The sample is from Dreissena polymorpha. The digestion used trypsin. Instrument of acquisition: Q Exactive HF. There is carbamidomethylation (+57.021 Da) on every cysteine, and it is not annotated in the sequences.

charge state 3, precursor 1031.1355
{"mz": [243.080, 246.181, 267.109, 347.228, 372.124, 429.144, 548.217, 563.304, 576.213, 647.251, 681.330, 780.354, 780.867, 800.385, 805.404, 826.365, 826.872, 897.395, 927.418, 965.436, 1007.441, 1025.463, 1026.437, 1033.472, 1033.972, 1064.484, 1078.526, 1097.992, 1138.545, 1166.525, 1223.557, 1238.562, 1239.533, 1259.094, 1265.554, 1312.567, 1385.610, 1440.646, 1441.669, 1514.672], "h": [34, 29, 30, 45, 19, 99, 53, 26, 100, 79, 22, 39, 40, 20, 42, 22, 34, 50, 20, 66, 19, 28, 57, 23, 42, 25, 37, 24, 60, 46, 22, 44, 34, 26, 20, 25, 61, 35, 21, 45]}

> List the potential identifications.
#1 [-17.0265]-QMEGFALHEGTGAKHEFCLCGGQSETVK, probability 90%

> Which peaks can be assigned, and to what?
243.080 b2 | 246.181 y2 | 267.109 int(HE) | 347.228 y3 | 372.124 b3 | 429.144 b4 | 548.217 a5 | 563.304 y5 | 576.213 b5 | 647.251 b6 | 780.354 b15-H2O++ | 805.404 y8 | 826.365 y14++ | 826.872 y14++ 13C | 897.395 b8 | 927.418 b17++ | 965.436 y9 | 1007.441 b18++ | 1025.463 p-NH3+++ | 1026.437 b9 | 1033.472 y19++ | 1033.972 y19++ 13C | 1078.526 y10 | 1097.992 y20++ | 1166.525 y21++ | 1238.562 y11 | 1312.567 b13 | 1385.610 y12 | 1440.646 b14 | 1514.672 y13

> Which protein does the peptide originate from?
Alpha-2-macroglobulin (DPMN_107739, A0A9D4K7I7), residues 974 to 1001 (other genes whose proteins hold it: 2).

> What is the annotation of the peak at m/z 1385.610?
That's y12 at m/z 1385.610, in other words the last 12 residues (FCLCGGQSETVK), charge 1+.